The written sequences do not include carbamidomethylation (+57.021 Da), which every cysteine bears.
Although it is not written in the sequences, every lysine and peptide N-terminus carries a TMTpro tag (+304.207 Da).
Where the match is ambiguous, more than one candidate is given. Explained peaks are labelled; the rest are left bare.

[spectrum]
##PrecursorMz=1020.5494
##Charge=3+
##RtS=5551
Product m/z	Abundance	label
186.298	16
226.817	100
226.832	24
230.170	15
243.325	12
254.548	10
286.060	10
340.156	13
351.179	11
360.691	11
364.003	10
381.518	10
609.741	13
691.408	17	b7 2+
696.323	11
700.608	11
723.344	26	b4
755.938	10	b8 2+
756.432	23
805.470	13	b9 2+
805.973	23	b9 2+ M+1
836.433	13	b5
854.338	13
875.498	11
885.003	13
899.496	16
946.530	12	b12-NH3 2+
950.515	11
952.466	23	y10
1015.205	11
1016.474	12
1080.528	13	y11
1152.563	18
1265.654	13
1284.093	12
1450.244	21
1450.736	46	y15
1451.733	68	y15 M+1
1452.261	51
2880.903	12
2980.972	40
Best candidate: STDDLLKEVGELAQGGAFGSIMGR (90%)
PTMs: only the fixed ones; Chemical formula: C120[13C]14H221N31[15N]4O43S; Theoretical neutral mass: 3058.6254 Da; Share of listed intensity explained: 33%; Bond coverage: 7 of 23; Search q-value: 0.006; Source protein: fructose-bisphosphate aldolase (fba, Q6MKP8); Residues: 258-281; Taxon: Bdellovibrio bacteriovorus; Precursor neutral mass: 3058.626 Da

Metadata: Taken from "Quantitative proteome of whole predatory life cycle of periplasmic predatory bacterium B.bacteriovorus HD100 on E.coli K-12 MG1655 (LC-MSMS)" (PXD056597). In terms of species, the sample is from Bdellovibrio bacteriovorus HD100. The sample: strain: HD100 and K-12 MG1655; material: cell pellet; genotype: wild type; medium: Ca/HEPES buffer. Proteins were proteolysed with trypsin. The spectra were recorded on Orbitrap Fusion Lumos.